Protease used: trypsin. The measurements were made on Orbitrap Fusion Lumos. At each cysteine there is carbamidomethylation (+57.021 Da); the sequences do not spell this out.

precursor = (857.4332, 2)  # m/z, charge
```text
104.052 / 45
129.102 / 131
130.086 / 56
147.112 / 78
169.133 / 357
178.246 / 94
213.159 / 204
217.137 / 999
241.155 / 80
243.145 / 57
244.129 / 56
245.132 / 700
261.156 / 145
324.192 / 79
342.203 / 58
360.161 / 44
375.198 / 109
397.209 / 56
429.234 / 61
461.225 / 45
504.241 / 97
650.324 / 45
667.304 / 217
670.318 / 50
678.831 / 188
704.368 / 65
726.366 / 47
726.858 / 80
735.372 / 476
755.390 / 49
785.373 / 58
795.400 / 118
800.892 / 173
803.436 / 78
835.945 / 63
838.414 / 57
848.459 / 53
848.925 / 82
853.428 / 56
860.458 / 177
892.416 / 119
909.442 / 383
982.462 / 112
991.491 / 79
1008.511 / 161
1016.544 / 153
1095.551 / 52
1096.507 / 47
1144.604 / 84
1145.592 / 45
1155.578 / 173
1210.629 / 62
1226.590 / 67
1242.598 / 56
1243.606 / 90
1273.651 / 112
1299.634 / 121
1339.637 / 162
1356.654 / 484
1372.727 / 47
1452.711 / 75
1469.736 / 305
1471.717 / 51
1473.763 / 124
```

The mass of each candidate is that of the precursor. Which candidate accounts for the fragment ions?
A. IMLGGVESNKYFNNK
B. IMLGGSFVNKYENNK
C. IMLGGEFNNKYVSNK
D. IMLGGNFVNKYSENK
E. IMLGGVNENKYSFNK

Option: B; peptide: IMLGGSFVNKYENNK. b and y ions matched in the spectrum: 12 for A, 18 for B, 11 for C, 11 for D and 11 for E.

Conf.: 99%
Annotation:
  147.112 y1
  261.156 y2
  375.198 y3
  504.241 y4
  667.304 y5
  795.400 y6
  909.442 y7
  1008.511 y8
  1155.578 y9
  1299.634 y11
  650.324 y11^2
  1356.654 y12
  678.831 y12^2
  1469.736 y13
  735.372 y13^2
  800.892 y14^2
  245.132 b2
  1210.629 b11
  129.102 y1-H2O
  130.086 y1-NH3
  243.145 y2-H2O
  244.129 y2-NH3
  892.416 y7-NH3
  991.491 y8-NH3
  1339.637 y12-NH3
  670.318 y12-NH3^2
  1452.711 y13-NH3
  726.366 y13-H2O^2
  726.858 y13-NH3^2
  217.137 a2
  848.925 prec-NH3^2
  104.052 immonium M